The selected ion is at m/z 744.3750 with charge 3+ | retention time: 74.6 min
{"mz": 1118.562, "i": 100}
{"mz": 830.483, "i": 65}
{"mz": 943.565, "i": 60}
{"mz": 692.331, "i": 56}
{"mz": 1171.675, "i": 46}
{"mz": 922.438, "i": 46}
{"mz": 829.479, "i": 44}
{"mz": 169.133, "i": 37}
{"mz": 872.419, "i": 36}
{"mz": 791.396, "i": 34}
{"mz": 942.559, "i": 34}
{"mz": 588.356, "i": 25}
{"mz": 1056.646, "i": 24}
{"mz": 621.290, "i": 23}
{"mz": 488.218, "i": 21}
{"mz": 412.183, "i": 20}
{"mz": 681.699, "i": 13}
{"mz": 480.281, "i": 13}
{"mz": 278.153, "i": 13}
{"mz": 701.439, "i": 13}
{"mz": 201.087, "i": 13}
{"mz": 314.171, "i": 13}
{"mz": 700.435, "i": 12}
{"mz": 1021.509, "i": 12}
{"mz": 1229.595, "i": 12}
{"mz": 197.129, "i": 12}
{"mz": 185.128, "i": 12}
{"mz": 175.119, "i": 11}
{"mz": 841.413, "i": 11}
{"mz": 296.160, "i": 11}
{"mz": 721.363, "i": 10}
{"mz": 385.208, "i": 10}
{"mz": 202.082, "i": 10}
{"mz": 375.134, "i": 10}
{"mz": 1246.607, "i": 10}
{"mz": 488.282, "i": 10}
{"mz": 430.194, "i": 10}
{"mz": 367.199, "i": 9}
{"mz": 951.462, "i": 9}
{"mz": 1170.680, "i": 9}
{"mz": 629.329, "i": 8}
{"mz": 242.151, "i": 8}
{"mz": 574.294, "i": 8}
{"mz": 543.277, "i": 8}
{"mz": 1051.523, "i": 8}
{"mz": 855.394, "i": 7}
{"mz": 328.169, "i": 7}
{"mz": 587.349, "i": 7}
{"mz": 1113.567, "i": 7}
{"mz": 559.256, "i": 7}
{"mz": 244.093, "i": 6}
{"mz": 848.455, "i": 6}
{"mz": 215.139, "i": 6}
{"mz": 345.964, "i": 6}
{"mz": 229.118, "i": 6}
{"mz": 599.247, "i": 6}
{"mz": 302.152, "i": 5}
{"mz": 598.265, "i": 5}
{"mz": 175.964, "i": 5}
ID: EALALMNEIQPVMVALDDMK
Chance of being right: 99%
Modifications: none
Formula: C96H163N23O31S3
Error: -0.7 ppm
Explained intensity: 52%
Source protein: Slr1772 protein (slr1772, P72765)
Protein's organism: Synechocystis sp.
Neutral mass: 2230.103 Da
Ion assignments: y2 278.153, y5 621.290, y6 692.331, y7 791.396, y8 922.438, y9 1021.509, y10 1118.562, y11 1246.607, b2 201.087, b3 314.171, b4 385.208, b6 629.329, b8 872.419, b10 1113.567, y11-NH3 1229.595, b3-H2O 296.160, b4-H2O 367.199, b5-H2O 480.281, b8-NH3 855.394, internal PV-CO 169.133, internal AL 185.128, internal PV 197.129, internal LD 229.118, internal IQ 242.151, internal NE 244.093, internal MVA 302.152, internal PVM 328.169, internal MNE 375.134, internal LMNE 488.218

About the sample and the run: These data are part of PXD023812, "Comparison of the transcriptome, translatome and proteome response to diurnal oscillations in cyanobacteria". This sample is of Synechocystis sp. PCC 6803 substr. GT-I origin. Sample details: strain: PCC 6803 substrain GT-I; material: cells; medium: BG-11; setting: turbidostat photobioreactor, artificial day-night light regime, 7% CO2. The peptides come from proteins digested with trypsin. Peptides were fragmented with HCD and the spectra were recorded on Q Exactive HF.